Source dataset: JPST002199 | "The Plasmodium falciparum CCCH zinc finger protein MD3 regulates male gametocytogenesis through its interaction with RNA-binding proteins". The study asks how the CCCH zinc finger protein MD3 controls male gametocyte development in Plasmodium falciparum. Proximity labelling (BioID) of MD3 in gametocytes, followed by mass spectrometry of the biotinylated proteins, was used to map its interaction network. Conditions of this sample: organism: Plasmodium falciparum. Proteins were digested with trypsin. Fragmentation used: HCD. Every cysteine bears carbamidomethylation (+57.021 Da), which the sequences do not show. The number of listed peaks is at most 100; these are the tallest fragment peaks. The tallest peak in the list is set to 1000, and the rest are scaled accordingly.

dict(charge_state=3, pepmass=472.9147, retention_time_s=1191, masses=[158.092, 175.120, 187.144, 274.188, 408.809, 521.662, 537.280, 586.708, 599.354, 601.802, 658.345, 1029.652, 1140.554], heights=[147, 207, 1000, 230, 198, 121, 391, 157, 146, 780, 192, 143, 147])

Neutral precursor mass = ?
The neutral mass is 1415.722 Da, from (m/z − 1.00728) × 3.

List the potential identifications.
1. TLEGCTRPVEVR | 0.99

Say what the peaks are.
ion	m/z
y(1)	175.120
y(2)	274.188
y(5)	599.354
y(9)^2+	537.280
y(10)^2+	601.802
y(11)^2+	658.345
y(1)-NH3	158.092
a(2)	187.144

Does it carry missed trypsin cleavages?
No missed sites.

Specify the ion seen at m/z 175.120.
You are looking at y(1) at m/z 175.120, which corresponds to the last residue (R), charge 1+.

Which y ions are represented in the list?
y1, y2, y5, y9, y10 and y11.

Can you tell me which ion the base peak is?
Peak m/z 187.144 -> a(2): the first 2 residues (TL), charge 1+, minus CO.